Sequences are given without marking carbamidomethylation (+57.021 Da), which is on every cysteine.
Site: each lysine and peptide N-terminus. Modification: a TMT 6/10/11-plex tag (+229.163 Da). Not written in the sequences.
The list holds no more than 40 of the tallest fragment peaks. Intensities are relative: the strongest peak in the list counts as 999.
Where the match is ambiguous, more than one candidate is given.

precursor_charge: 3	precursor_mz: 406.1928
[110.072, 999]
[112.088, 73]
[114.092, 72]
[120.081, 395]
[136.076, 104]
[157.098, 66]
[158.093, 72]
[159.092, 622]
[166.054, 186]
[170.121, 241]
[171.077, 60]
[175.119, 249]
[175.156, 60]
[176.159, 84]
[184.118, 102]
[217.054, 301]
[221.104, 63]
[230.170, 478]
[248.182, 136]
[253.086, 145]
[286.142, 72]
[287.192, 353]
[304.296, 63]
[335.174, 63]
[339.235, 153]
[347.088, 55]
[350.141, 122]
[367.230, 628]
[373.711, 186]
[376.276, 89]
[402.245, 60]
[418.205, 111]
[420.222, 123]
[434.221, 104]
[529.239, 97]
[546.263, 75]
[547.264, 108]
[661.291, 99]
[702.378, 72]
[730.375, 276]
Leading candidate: HFSEHPSM[Oxidation], near certain
Elemental formula: C50[13C]4H78N13[15N]O16S
Bond coverage: 5 of 7
Organism: Rattus norvegicus
Measured neutral mass: 1215.557 Da
Cleavage: one end was not made by the enzyme
Residues whose order the peaks leave open: F2-E4
Marked peaks:
mz,ion
166.05,y1
253.09,y2
350.14,y3
367.23,b1
184.12,b1^2
730.38,b4
434.22,b5^2
286.14,y3-CH4SO
339.24,a1
702.38,a4
110.07,imm(H)
120.08,imm(F)
230.17,cleaved tag

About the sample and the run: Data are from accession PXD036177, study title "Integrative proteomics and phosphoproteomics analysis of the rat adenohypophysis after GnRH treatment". The sample under study is from Rattus norvegicus. Conditions of this sample: material: adenohypophysis; multiplexed conditions: negative control and GnRH (gonadorelin) treated. Digestion was done with trypsin. Data were collected with HCD fragmentation on Q Exactive HF.